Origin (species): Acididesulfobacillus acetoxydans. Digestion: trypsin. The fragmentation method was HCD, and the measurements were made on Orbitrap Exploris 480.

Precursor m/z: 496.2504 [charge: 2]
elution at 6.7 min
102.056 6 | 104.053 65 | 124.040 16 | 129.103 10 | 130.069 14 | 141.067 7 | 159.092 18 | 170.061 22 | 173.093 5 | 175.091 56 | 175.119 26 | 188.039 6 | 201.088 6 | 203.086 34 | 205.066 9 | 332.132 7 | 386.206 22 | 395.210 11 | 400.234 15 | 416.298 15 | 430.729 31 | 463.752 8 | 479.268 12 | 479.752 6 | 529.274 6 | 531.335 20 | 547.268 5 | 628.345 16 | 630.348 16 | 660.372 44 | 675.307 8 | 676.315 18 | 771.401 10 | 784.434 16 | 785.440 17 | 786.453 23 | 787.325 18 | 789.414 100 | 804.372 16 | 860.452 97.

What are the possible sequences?
  MAEEDLKR | confident, 99%

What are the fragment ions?
175.12 is y1, 416.30 is y3, 531.34 is y4, 660.37 is y5, 789.41 is y6, 395.21 is y6^2+, 860.45 is y7, 430.73 is y7^2+, 203.09 is b2, 332.13 is b3, 771.40 is y6-18, 386.21 is y6-18^2+, 175.09 is a2, 173.09 is internal-AE-28, 201.09 is internal-AE, 102.06 is immonium E, 104.05 is immonium M
Apparently also in the isolation window: GM[+15.9949]GVVEPQR, 2+, precursor 494.75. Ions: 205.07 is b2, 400.23 is y3, 529.27 is y4, 628.35 is y5, 784.43 is y7